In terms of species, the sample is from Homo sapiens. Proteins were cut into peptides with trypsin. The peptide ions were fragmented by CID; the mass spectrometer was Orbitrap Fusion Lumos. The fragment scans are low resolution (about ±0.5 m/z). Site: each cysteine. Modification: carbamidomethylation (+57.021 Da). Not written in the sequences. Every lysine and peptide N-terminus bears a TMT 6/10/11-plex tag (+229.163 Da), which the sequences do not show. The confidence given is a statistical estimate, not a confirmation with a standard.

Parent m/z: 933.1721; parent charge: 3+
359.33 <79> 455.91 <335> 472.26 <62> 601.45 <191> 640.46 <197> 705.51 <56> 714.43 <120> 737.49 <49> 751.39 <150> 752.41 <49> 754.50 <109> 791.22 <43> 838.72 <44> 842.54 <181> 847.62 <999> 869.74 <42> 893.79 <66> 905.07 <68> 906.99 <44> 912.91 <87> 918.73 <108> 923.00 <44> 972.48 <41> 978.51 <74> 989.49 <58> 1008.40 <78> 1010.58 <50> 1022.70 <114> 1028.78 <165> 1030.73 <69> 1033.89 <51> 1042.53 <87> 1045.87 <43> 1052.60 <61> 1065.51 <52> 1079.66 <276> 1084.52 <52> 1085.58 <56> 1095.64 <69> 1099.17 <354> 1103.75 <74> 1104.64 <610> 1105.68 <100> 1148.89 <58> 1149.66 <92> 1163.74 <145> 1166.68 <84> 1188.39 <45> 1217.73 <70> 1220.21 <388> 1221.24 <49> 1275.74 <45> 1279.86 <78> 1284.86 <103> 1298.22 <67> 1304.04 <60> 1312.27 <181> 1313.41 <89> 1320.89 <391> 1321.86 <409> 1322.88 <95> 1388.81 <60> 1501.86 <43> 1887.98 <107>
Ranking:
#1 ELELQFDLGNLLASDRNPPTGLR | 0.99
Intensity explained: 67% | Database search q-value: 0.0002 | From protein: Ribosome biogenesis regulatory protein homolog (RRS1, Q15050) | Position in protein: 29-51 | Stretches of unproven order: G9-N10, L12-D15, P18-L22
Fragment ions: b1 359.33 | y8++ 455.91 | b2 472.26 | b3 601.45 | y6 640.46 | y13++ 705.51 | b4 714.43 | y7-NH3 737.49 | b11++ 751.39 | y7 754.50 | y15++ 791.22 | y16-H2O++ 838.72 | b5 842.54 | y16++ 847.62 | y17++ 905.07 | b6-NH3 972.48 | y18++ 978.51 | b6 989.49 | b16++ 1022.70 | y19++ 1042.53 | b17++ 1079.66 | y10-NH3 1095.64 | y20++ 1099.17 | b7 1104.64 | b7 isotope 1105.68 | y21++ 1163.74 | y11-NH3 1166.68 | b8 1217.73 | y22++ 1220.21 | b22++ 1312.27 | b10 1388.81 | b11 1501.86 | b15 1887.98